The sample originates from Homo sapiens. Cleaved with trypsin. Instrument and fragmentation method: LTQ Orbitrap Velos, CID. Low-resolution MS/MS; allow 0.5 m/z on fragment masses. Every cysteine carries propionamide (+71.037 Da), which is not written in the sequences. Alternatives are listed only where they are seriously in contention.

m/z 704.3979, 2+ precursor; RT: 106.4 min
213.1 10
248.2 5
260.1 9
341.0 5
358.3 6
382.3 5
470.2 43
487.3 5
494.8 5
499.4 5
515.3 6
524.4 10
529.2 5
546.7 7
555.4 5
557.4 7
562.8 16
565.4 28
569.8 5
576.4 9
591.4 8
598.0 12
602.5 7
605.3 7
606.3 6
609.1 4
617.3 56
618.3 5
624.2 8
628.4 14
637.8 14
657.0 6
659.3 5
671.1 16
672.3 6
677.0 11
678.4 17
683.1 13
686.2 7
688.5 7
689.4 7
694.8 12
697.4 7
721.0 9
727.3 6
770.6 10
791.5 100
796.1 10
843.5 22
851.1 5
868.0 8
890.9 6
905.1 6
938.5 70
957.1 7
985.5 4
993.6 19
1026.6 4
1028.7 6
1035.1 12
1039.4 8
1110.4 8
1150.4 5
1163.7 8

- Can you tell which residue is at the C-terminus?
  The residue is leucine or isoleucine (L/I).

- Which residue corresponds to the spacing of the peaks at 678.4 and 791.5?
  The gap amounts to 113.1; the matching residue is leucine or isoleucine (L/I) at residue mass 113.1.

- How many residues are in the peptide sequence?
  12 residues in total.

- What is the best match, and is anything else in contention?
    FCSRIIAMGLLL (good)

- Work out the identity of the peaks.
  - b6, 791.5
- y6, 617.3
- b4, 565.4
- y8, 843.5
- b8, 993.6
- b5, 678.4
- b10, 1163.7
- y3, 358.3
- y6 iso1, 618.3

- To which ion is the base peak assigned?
  Ion b6 is the peak at m/z 791.5: the first 6 residues (FCSRII), charge 1+.

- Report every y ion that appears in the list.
  y3, y6 and y8.

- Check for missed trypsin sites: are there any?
  The enzyme failed to cut after R4, giving a count of 1.

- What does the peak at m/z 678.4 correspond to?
  m/z 678.4 = b5; the first 5 residues (FCSRI), charge 1+.